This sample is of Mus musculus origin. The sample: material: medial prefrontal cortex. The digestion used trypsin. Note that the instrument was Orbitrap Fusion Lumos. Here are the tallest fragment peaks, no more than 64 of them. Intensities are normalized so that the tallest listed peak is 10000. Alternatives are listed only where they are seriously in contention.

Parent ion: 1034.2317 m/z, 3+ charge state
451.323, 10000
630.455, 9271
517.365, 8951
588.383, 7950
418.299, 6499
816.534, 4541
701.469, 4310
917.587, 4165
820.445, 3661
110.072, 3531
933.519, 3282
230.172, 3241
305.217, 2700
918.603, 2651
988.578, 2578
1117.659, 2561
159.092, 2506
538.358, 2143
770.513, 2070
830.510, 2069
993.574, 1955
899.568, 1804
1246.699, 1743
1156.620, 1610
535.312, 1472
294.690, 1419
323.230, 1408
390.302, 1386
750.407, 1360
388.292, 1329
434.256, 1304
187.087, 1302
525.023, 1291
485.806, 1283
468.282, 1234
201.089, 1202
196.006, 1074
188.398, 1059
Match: (+304.21)-LVLWTAEEQGGIGASQYYELHK(+304.21) (0.99)
Modified residues: a TMTpro tag on the N-terminus and a TMTpro tag on K22
Calculated mass: 3099.6526 Da
Precursor mass error: +6.7 ppm
Explained intensity: 72%
Bonds covered: 14 of 21
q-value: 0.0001
Measured neutral mass: 3099.673 Da
Peak identities:
  110.072 immonium H
  159.092 immonium W
  201.089 internal AE
  294.690 y2^2
  305.217 cleaved tag
  390.302 a1
  418.299 b1
  451.323 y1
  517.365 b2
  588.383 y2
  630.455 b3
  701.469 y3
  750.407 y10^2
  816.534 b4
  830.510 y4
  899.568 b5-H2O
  917.587 b5
  993.574 y5
  1117.659 b7
  1156.620 y6
  1246.699 b8